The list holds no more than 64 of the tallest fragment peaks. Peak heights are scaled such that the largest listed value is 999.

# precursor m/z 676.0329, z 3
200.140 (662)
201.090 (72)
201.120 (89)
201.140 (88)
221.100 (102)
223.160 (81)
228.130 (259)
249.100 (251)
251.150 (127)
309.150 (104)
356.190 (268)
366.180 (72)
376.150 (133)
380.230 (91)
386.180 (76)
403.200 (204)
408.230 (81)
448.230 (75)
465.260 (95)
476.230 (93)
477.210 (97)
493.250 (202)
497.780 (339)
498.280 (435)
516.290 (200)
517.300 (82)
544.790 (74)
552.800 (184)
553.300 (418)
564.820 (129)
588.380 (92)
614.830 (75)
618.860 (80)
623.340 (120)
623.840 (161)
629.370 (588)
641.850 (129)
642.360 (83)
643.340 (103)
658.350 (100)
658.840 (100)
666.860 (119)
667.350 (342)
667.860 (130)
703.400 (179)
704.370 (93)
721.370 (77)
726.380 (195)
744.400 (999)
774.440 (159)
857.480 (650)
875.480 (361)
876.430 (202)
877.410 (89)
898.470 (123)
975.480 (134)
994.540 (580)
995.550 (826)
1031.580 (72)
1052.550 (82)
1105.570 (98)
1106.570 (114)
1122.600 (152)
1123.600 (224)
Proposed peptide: KATAAEATPGPGVTADAASIVK
Confidence: 90%
Mods: none
Theoretical neutral mass: 2025.0742 Da
Precursor error: +1.3 ppm
Matched intensity: 32%
Bonds covered: 10 of 21
Protein match: H/ACA ribonucleoprotein complex subunit DKC1 (Dkc1, P40615)
Species: Rattus norvegicus
Fragment annotation: 744.40: b8, 200.14: b2, 857.48: y9-H2O, 875.48: y9, 516.29: y11++, 726.38: b8-H2O, 703.40: y7, 774.44: y8, 564.82: y12++, 641.85: y14++, 898.47: b10, 643.34: b7, 588.38: y6, 1052.55: b12, 1031.58: y11

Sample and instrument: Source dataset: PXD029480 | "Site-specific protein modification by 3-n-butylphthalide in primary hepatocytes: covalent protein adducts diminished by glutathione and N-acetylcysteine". In terms of species, the sample is from Rattus norvegicus. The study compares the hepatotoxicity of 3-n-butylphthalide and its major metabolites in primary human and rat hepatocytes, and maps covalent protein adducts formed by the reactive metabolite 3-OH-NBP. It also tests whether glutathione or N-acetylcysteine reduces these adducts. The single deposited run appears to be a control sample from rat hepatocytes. Digestion of the proteins employed trypsin. Which instrument? Q Exactive HF-X.